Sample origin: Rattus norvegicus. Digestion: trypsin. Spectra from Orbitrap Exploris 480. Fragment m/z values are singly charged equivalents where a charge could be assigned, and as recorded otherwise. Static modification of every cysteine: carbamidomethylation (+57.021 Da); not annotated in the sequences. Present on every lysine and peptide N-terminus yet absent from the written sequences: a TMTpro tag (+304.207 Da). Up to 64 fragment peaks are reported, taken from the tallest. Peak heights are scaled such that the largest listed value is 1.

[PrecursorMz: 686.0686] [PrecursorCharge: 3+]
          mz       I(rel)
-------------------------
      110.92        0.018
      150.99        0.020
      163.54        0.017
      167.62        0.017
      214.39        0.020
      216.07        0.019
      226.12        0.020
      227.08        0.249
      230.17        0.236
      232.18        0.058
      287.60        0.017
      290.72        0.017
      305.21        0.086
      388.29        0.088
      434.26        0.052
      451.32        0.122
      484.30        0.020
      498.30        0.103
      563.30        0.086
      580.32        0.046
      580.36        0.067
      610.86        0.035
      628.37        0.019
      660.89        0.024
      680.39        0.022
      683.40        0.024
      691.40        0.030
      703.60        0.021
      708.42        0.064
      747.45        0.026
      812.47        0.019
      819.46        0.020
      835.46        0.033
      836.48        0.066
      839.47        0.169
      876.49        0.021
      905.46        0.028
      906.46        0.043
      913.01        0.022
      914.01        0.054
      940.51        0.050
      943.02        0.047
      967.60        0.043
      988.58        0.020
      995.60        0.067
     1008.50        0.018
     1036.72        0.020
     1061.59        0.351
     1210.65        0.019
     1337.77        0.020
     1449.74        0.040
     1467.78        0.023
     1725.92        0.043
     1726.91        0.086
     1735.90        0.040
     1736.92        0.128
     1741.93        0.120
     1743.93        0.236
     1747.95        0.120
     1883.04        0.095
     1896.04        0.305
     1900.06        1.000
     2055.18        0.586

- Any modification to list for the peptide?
  No, there is none to report.

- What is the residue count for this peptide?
  9 amino acid residues.

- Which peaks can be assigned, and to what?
  451.32 y1 +K
580.36 y2 +E
708.42 y3 +Q
836.48 y4 +Q
1061.59 y6 +PQ
747.45 y7++ +K
434.26 b1 +E
563.30 b2 +E
995.60 b3 +K
498.30 b3++
610.86 b5++ +PQ
691.40 y3-NH3
967.60 a3
680.39 precursor-NH3+++
305.21 tag ion

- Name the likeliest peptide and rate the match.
  EEKPQQQEK
Estimated confidence: almost certain

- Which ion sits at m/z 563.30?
  At m/z 563.30: b2, corresponding to the first 2 residues (EE), charge 1+.

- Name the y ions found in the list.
  y1, y2, y3, y4, y6 and y7.